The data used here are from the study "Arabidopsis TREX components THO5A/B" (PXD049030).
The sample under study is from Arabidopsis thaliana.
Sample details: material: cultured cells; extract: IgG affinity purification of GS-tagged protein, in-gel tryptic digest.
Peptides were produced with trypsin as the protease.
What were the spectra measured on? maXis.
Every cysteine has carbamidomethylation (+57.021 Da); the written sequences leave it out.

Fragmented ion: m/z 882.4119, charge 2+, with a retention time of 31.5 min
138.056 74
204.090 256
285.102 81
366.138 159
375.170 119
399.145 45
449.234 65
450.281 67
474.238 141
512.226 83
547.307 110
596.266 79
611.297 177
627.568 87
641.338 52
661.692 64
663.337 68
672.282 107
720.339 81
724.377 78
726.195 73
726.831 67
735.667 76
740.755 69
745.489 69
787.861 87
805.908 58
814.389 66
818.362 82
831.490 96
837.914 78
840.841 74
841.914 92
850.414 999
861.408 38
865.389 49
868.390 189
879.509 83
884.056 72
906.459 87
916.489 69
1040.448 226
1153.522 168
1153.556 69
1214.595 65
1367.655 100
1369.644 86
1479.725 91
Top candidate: HM[Oxidation]NLVLGDCEEFRK
Probability: 98%
Mods: oxidation on M2
Formula: C74H118N22O24S2
Calculated mass: 1762.8131 Da
Precursor error: -2.2 ppm
Cleavages seen: 7 of 13
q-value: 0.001
Residues whose order the peaks leave open: H1-M2, G7-D8, C9-E11, F12-K14
Fragment ions: 285.102 b2, 375.170 int(M[Oxidation]NL), 399.145 b3, 450.281 y3, 474.238 int(M[Oxidation]NLV), 512.226 b4, 611.297 b5, 724.377 b6, 850.414 precursor-CH4SO^2+, 868.390 y6, 1040.448 y8, 1153.522 y9, 1479.725 y12